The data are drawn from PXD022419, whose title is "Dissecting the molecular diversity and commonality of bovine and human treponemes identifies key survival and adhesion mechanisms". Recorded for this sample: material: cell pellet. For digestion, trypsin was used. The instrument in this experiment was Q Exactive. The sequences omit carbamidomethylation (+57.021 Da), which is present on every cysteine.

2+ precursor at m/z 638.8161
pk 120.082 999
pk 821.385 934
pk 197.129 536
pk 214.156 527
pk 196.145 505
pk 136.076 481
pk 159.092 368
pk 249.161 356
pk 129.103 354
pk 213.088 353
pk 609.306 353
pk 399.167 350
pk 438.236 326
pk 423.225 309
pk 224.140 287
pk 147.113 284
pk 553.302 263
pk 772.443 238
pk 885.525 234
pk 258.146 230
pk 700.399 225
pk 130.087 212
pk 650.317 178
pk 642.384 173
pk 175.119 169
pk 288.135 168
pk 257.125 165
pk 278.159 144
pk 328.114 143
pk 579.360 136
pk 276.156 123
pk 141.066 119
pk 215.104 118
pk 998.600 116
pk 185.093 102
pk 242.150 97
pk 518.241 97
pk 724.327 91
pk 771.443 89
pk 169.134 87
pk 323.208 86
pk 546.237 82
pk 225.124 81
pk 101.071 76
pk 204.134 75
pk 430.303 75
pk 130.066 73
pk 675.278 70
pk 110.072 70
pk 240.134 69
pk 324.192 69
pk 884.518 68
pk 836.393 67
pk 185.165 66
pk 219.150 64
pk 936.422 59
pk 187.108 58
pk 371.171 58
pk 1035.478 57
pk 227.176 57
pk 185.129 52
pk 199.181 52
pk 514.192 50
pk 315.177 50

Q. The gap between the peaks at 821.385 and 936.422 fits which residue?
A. The distance between the peaks is 115.037, which fits the residue mass of aspartate (D), 115.027.

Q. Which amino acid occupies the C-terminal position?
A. K, lysine.

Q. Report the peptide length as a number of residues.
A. 10 residues.

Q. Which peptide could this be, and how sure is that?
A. {"QLVDPDWFEK": "99%"}

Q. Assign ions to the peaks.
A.
mz,ion
120.08,imm F
821.39,y6
214.16,a2
159.09,imm W
129.10,y1-H2O
213.09,int. DP
609.31,y4
399.17,int. PDW
438.24,b4-H2O
423.23,y3
224.14,b2-H2O
147.11,y1
553.30,b5
258.15,y2-H2O
130.09,y1-NH3
650.32,b6-H2O
328.11,int. DPD
276.16,y2
215.10,int. VD
185.09,int. DP-CO
242.15,b2
518.24,y8^2+
724.33,y5
323.21,b3-H2O
546.24,int. PDWF
225.12,b2-NH3
101.07,a1
675.28,int. PDWFE
324.19,b3-NH3
836.39,b7-H2O
936.42,y7
187.11,int. VD-CO
1035.48,y8
514.19,int. DPDW